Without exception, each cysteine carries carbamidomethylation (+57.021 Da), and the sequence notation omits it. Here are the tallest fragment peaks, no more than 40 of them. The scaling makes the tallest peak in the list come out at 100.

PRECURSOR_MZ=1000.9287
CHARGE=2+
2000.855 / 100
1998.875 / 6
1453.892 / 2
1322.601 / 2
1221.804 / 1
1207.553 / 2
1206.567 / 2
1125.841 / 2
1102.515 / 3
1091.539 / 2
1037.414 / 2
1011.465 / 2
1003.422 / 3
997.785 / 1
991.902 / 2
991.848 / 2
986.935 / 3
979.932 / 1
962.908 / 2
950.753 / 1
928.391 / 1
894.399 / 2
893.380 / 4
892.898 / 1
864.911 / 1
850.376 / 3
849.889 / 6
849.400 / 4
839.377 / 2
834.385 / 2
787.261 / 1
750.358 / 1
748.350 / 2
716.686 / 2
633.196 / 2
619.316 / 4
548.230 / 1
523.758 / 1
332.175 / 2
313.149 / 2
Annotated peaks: [(619.316, "y5"), (748.350, "y6"), (849.400, "y7"), (1091.539, "y9"), (1206.567, "y10"), (892.898, "y15 2+"), (548.230, "b5"), (2000.855, "prec")]
Shortlist:
- SESPFSCDELTESDNKR 90%
Modified residues: only the fixed ones | Molecular formula: C80H125N23O35S | Calculated monoisotopic mass: 1999.8429 Da | Precursor error: -0.0 ppm | Bonds covered: 7 of 16 | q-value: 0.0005 | From protein: A-kinase anchor protein 4 (Akap4, Q60662) | Location: 640-656 | Protein's organism: Mus musculus | Peptide ends: one end was not made by the enzyme | Order taken from the database: S1-E2, S3-F5, S6-C7, E9-L10, S13-R17

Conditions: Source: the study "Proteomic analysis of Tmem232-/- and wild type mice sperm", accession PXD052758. The sample originates from Mus musculus. Sample conditions: material: sperm from caudal epididymis; time: 8 weeks old; multiplexed genotypes: Tmem232 knockout and wild type. Peptides were produced with trypsin as the protease. Data were collected on timsTOF Pro. Fragments with a clear isotope pattern were recalculated as singly charged ions.